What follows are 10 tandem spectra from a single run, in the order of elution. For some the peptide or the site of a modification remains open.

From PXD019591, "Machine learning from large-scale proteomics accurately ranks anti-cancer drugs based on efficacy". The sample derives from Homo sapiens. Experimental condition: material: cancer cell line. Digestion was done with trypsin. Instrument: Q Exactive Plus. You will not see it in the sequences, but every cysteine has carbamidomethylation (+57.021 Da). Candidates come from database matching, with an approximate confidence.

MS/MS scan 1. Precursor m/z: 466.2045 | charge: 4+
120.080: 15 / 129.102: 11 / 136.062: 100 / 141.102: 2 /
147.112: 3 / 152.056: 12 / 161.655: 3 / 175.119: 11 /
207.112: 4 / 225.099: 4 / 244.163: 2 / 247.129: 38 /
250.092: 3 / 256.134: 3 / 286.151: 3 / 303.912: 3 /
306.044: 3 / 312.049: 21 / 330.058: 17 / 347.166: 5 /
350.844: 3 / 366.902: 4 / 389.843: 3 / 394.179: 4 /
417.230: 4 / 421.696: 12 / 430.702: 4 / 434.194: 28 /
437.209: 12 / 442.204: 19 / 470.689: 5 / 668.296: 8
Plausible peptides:
1. RESS(+79.97)PPHSVHSFSGDR, probability 0.60
2. RES(+79.97)SPPHSVHSFSGDR, probability 0.20
3. RESSPPHS(+79.97)VHSFSGDR, probability 0.10
The peaks do not settle the modification site.
Measured neutral mass: 1860.789 Da
Identified fragments (top candidate):
120.080	Imm-F
175.119	y1
286.151	b2
347.166	y3
394.179	y7-H2O++
430.702	b8-H3PO4++
434.194	y4
442.204	b4-H3PO4
470.689	b8-H2O++
668.296	y6

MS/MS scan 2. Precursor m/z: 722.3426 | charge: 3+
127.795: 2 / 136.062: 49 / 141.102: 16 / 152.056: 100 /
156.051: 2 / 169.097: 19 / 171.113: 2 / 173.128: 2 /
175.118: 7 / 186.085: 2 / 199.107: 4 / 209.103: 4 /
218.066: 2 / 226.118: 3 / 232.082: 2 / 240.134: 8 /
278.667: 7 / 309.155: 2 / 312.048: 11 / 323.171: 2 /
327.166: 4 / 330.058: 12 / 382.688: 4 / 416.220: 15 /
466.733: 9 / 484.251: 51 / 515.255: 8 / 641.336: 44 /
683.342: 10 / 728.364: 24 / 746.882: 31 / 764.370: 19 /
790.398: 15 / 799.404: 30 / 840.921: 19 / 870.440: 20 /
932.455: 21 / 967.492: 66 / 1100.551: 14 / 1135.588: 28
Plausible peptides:
1. TPADRGPS(+79.97)PAPAPAASPQPGSR, probability 0.85
2. T(+79.97)PADRGPSPAPAPAASPQPGSR, probability 0.15
The peaks do not settle the modification site.
Matched intensity: 61%
Protein's organism: Homo sapiens
Measured neutral mass: 2164.006 Da
Order not fixed by the main ion series: T1-P2, A3-A10, P11-A12, P17-Q18, P19-S21
Identified fragments (top candidate):
141.102	internal PA-CO
169.097	internal PA
171.113	a2
175.118	y1
199.107	b2
226.118	internal PQ
240.134	internal APA
323.171	internal PQP
327.166	internal PAAS
382.688	b8-H3PO4++
416.220	y4
466.733	b10-H3PO4++
484.251	y10++
515.255	b11-H3PO4++
641.336	y6
728.364	y7
764.370	b8-H3PO4
799.404	y8
870.440	y9
932.455	b10-H3PO4
967.492	y10
1100.551	b12-H3PO4
1135.588	y12

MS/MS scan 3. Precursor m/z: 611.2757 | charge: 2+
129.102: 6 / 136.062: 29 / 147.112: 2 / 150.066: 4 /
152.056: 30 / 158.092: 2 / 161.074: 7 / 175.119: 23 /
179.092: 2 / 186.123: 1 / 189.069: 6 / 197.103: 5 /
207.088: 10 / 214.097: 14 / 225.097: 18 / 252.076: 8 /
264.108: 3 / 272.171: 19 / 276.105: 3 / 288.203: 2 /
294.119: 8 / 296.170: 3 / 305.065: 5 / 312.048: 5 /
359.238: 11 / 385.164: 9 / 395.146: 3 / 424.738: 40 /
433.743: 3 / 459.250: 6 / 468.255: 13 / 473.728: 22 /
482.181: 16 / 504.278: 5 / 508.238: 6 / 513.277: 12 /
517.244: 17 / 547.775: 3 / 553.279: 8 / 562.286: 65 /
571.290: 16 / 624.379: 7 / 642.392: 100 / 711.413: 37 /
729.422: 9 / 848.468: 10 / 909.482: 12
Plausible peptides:
1. GMSHS(+79.97)PSVALR, probability 0.99
Matched intensity: 66%
Protein's organism: Homo sapiens
Measured neutral mass: 1220.537 Da
Order not fixed by the main ion series: G1-M2, H4-S5, P6-V8
Identified fragments:
158.092	y1-NH3
161.074	a2
175.119	y1
189.069	b2
197.103	internal SH-CO
207.088	internal SH-H2O
225.097	internal SH
288.203	y2
305.065	internal HS(+79.97)
359.238	y3
395.146	b4-H2O
424.738	y8-H3PO4++
468.255	y9-H3PO4++
473.728	y8++
482.181	b5-H3PO4
508.238	y9-H2O++
517.244	y9++
562.286	precursor-H3PO4++
624.379	y6-H2O
642.392	y6
711.413	y7-H3PO4
848.468	y8-H3PO4

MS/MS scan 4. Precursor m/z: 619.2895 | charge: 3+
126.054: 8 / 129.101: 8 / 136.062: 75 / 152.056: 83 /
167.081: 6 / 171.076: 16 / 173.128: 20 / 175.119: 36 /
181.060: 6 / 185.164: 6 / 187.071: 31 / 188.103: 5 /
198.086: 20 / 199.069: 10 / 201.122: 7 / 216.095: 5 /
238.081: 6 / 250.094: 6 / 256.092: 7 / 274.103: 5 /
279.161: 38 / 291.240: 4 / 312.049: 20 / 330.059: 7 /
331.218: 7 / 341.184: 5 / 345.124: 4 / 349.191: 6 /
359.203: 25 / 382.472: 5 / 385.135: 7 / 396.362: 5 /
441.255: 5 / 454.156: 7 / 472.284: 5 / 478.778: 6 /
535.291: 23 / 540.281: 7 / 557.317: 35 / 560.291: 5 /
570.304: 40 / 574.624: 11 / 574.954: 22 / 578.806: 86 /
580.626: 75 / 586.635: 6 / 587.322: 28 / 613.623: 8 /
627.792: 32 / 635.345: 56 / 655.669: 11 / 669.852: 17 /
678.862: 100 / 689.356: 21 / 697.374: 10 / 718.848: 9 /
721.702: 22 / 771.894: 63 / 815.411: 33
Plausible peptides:
1. QSGESLSSTALGT(+79.97)PERR, probability 0.95
Matched intensity: 54%
Protein's organism: Homo sapiens
Measured neutral mass: 1854.847 Da
Order not fixed by the main ion series: Q1-S2, G3-L6, S7-T13, P14-E15
Identified fragments:
173.128	internal SL-CO
175.119	y1
187.071	internal GE
188.103	a2
198.086	b2-H2O
199.069	b2-NH3
201.122	internal SL
216.095	b2
256.092	b3-NH3
274.103	internal SGE
279.161	y4++
331.218	y2
349.191	y6-H3PO4++
385.135	b4-NH3
441.255	y8-H3PO4++
535.291	y10-H3PO4++
540.281	y4-NH3
557.317	y4
578.806	y11-H3PO4++
586.635	precursor-H3PO4+++
627.792	y11++
635.345	y12-H3PO4++
678.862	y13-H3PO4++
697.374	y6-H3PO4
718.848	y13-H2O++
771.894	y15-H3PO4++
815.411	y16-H3PO4++

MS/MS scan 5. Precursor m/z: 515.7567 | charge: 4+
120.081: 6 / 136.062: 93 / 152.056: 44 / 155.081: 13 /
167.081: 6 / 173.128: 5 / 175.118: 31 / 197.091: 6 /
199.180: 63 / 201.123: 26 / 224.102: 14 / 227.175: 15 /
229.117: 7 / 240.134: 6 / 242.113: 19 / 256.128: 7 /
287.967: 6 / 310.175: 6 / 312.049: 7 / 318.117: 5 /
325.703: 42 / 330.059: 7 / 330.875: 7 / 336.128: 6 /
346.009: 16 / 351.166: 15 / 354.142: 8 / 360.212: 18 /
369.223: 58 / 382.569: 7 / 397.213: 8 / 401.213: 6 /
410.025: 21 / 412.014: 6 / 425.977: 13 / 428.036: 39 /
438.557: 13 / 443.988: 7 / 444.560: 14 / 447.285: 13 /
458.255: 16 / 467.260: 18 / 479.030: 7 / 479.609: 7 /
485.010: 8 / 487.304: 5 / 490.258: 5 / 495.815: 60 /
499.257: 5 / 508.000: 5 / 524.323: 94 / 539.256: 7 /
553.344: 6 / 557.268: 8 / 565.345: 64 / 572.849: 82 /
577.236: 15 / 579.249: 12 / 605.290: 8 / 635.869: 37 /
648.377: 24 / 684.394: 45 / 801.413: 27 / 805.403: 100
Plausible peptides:
1. DTHPGSPGS(+79.97)PGPALRPLPAR, probability 0.98
Matched intensity: 32%
Protein's organism: Homo sapiens
Measured neutral mass: 2058.998 Da
Order not fixed by the main ion series: D1-H3, P4-S9, A13-R15, P16-A19
Identified fragments:
175.118	y1
224.102	internal PGS-H2O
242.113	internal PGS
330.875	y9+++
336.128	b3-H2O
354.142	b3
447.285	y8++
487.304	y9-NH3++
495.815	y9++
524.323	y10++
553.344	y5
572.849	y11++
577.236	b6-H2O
635.869	y13-H3PO4++
684.394	y14-H3PO4++

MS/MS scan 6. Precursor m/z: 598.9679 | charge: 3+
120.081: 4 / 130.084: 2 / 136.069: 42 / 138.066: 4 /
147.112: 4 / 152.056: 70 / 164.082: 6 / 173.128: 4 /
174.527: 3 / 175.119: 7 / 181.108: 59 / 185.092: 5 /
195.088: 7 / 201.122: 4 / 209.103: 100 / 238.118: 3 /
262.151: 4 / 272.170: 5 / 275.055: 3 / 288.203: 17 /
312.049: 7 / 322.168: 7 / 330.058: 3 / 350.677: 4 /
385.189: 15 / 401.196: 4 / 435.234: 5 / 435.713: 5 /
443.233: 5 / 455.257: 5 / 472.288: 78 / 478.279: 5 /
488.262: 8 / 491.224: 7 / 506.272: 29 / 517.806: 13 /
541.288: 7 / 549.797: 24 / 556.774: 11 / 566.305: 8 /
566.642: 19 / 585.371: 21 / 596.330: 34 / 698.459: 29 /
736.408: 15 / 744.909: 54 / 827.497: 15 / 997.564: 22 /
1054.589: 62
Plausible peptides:
1. HAPSLHGS(+79.97)TELLPLSR, probability 0.85
2. HAPSLHGST(+79.97)ELLPLSR, probability 0.10
The peaks do not settle the modification site.
Matched intensity: 69%
Protein's organism: Homo sapiens
Measured neutral mass: 1793.882 Da
Order not fixed by the main ion series: H1-A2, P3-L5, S8-T9, P13-L14
Identified fragments (top candidate):
173.128	internal SL-CO
175.119	y1
181.108	a2
185.092	internal PS
195.088	internal HG
201.122	internal SL
209.103	b2
262.151	y2
322.168	b6++
350.677	b7++
385.189	b8-H3PO4++
435.234	internal PSLH
435.713	b9-H3PO4++
455.257	y4-NH3
472.288	y4
478.279	a5
488.262	b5-H2O
506.272	b5
556.774	b11-H3PO4++
566.305	precursor-H3PO4+++
585.371	y5
596.330	y11-H3PO4++
698.459	y6
744.909	y14-H3PO4++
827.497	y7
997.564	y9-H3PO4
1054.589	y10-H3PO4

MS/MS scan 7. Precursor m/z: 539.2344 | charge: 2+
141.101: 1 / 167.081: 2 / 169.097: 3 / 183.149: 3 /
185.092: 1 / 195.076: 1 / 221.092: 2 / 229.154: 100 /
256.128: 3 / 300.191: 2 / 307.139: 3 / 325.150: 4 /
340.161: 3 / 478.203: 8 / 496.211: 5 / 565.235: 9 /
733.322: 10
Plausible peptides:
1. SS(+79.97)PAGNSPAPL, probability 0.65
2. SSPAGNS(+79.97)PAPL, probability 0.10
3. S(+79.97)SPAGNSPAPL, probability 0.10
The peaks do not settle the modification site.
Measured neutral mass: 1076.454 Da
Identified fragments (top candidate):
141.101	internal PA-CO
167.081	internal SP-H2O
169.097	internal PA
185.092	internal SP
229.154	y2
256.128	internal SPA
300.191	y3
325.150	b4-H3PO4
340.161	internal PAGN
496.211	b6-H3PO4

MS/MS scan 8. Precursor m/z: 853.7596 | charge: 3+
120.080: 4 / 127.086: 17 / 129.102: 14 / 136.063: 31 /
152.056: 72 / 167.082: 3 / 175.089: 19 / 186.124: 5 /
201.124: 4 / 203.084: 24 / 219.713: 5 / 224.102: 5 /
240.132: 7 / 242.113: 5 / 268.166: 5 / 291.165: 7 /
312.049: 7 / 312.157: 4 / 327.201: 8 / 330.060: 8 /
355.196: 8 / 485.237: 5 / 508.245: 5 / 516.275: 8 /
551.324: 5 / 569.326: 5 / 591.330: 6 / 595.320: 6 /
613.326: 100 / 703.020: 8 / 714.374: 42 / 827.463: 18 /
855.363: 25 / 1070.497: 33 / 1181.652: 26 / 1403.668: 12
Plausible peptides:
1. AMLSEQNRAS(+79.97)PLPSGLLTPPQSGK, probability 0.70
2. AMLS(+79.97)EQNRASPLPSGLLTPPQSGK, probability 0.20
The peaks do not settle the modification site.
Protein's organism: Homo sapiens
Measured neutral mass: 2558.257 Da
Identified fragments (top candidate):
129.102	y1-H2O
175.089	a2
186.124	y2-H2O
201.124	internal LS
203.084	b2
224.102	internal PSG-H2O
242.113	internal PSG
291.165	y3
355.196	internal LPSG
516.275	y5
569.326	internal PSGLLT
591.330	y12++
595.320	y6-H2O
613.326	y6
714.374	y7
827.463	y8
1070.497	b10-H3PO4
1181.652	y12

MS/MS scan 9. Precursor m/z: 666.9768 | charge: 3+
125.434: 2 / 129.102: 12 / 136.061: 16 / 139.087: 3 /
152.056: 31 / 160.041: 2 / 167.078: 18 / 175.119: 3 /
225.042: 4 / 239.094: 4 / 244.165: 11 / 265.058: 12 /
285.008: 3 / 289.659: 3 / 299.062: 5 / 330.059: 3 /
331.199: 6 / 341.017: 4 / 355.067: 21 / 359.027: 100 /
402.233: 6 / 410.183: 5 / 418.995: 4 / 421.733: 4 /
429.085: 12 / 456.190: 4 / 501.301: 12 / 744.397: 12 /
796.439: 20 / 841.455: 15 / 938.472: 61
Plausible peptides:
1. LKS(+79.97)PSMAVPS(+79.97)PGWVASPK, probability 0.75
2. LKSPS(+79.97)MAVPS(+79.97)PGWVASPK, probability 0.15
The peaks do not settle the modification site.
Protein's organism: Homo sapiens
Measured neutral mass: 1997.909 Da
Identified fragments (top candidate):
129.102	y1-H2O
244.165	y2
331.199	y3
402.233	y4
501.301	y5
744.397	y7
796.439	b8-H3PO4
841.455	y8

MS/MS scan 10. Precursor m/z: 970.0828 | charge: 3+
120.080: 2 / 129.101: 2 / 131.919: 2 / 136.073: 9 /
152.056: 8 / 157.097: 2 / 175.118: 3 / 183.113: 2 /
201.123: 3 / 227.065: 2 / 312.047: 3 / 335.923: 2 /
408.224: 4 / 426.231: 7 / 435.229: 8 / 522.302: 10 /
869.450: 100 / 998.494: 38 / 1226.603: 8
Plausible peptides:
1. AGS(+79.97)PLCNSNLQDSEEDIEPSYSLFR, probability 0.30
2. AGSPLCNSNLQDS(+79.97)EEDIEPSYSLFR, probability 0.30
3. AGSPLCNS(+79.97)NLQDSEEDIEPSYSLFR, probability 0.25
The peaks do not settle the modification site.
Protein's organism: Homo sapiens
Measured neutral mass: 2907.227 Da
Identified fragments (top candidate):
120.080	Imm-F
175.118	y1
183.113	internal SL-H2O
201.123	internal SL
408.224	b5-H3PO4
435.229	y7++
522.302	y4
869.450	y7
998.494	y8
1226.603	y10